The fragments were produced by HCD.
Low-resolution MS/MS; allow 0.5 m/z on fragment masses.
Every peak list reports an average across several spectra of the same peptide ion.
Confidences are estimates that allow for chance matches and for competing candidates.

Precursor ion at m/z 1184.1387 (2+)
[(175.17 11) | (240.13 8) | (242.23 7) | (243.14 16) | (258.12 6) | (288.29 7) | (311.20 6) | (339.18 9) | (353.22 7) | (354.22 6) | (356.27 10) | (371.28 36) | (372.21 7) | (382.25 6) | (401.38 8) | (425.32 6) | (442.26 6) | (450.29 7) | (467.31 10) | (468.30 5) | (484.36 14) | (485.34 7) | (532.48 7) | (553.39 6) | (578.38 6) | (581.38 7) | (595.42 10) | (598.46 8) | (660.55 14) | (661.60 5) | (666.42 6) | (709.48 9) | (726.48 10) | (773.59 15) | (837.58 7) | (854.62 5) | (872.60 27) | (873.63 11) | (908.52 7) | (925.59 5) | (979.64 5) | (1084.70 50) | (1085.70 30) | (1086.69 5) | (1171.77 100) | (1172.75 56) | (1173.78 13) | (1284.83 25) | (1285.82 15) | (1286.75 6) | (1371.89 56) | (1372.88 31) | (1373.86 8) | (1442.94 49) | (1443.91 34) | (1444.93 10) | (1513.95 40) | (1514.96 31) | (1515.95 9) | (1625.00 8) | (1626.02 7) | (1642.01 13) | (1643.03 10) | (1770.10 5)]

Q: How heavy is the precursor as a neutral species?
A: It comes to 2366.263 Da, via (m/z − 1.00728) × 2.

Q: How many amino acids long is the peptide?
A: 21 residues in total.

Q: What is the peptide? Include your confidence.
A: IEQLNQQAASISPDVIQMLLR - 0.99

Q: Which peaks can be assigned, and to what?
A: 175.17 [y1]; 243.14 [b2]; 288.29 [y2]; 353.22 [b3-H2O]; 371.28 [b3]; 372.21 [b3 M+1]; 401.38 [y3]; 467.31 [b4-NH3]; 484.36 [b4]; 532.48 [y4]; 581.38 [b5-NH3]; 598.46 [b5]; 660.55 [y5]; 661.60 [y5 M+1]; 709.48 [b6-NH3]; 726.48 [b6]; 773.59 [y6]; 837.58 [b7-NH3]; 872.60 [y7]; 873.63 [y7 M+1]; 908.52 [b8-NH3]; 925.59 [b8]; 979.64 [b9-NH3]; 1084.70 [y9]; 1085.70 [y9 M+1]; 1171.77 [y10]; 1172.75 [y10 M+1]; 1284.83 [y11]; 1285.82 [y11 M+1]; 1371.89 [y12]; 1372.88 [y12 M+1]; 1442.94 [y13]; 1443.91 [y13 M+1]; 1513.95 [y14]; 1514.96 [y14 M+1]; 1625.00 [y15-NH3]; 1626.02 [y15-NH3 M+1]; 1642.01 [y15]; 1643.03 [y15 M+1]; 1770.10 [y16]

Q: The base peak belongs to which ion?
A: The peak at m/z 1171.77 comes from y10, that is, the last 10 residues (SPDVIQMLLR), charge 1+.